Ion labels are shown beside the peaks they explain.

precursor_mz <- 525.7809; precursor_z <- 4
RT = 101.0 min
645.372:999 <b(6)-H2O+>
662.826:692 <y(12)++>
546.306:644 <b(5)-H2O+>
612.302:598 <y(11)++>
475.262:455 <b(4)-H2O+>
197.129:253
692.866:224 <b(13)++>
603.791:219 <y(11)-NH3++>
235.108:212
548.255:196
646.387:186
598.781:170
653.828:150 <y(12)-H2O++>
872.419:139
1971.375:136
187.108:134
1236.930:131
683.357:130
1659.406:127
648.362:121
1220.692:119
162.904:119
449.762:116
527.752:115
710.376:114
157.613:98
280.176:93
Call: EIIHAVLTGLALDQLAEQK with a calcium ion in place of two protons (+37.947 Da); the site is not settled, 40%
Neutral mass: 2099.094 Da

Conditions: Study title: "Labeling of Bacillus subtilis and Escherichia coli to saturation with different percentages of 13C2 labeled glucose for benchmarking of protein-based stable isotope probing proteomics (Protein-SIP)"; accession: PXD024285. The study's record names Escherichia coli and Bacillus subtilis subsp. subtilis 6051-HGW. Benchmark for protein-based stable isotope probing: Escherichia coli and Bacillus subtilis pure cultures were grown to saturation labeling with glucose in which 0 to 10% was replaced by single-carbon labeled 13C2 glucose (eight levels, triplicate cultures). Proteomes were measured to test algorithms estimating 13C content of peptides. Sample details: strain: ATCC 6051; material: cells; medium: Bacillus minimal medium with glucose; treatment: glucose-2-13C labeling; dose: 0% 13C2 glucose (natural abundance). The protein sample was treated with trypsin for digestion. These are HCD spectra acquired on Q Exactive Plus.